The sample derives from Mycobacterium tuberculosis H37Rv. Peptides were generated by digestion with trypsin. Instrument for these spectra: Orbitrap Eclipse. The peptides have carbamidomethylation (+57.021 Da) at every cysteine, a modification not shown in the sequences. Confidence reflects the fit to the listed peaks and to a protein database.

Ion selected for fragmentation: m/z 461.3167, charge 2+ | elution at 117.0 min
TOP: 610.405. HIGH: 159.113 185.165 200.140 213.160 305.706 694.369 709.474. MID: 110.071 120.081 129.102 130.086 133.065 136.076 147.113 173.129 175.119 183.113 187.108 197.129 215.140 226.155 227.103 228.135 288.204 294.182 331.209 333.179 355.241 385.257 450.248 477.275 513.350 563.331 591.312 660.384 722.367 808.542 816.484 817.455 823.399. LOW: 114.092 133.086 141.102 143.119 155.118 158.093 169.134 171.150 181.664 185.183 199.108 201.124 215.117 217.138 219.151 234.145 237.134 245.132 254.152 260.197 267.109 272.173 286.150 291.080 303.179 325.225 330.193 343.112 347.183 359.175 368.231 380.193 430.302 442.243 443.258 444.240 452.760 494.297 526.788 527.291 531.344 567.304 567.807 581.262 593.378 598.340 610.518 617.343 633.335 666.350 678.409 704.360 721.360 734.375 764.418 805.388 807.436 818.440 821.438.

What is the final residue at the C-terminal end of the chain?
R, arginine.

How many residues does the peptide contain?
The peptide is 8 residues long.

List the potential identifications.
IVVPKPLR
Conf.: firm, 99%
Lower-ranked matches: none

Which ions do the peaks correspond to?
y1-NH3+ (158.093), y1+ (175.119), a2+ (185.165), b2+ (213.160), y2+ (288.204), y5++ (305.706), internal VPK (325.225), y6++ (355.241), y3-NH3+ (368.231), y3+ (385.257), y4+ (513.350), y5-NH3+ (593.378), y5+ (610.405), y6+ (709.474), y7+ (808.542)

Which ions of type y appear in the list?
y1, y2, y3, y4, y5, y6 and y7.

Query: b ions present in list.
b2.

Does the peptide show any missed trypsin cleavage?
It has none.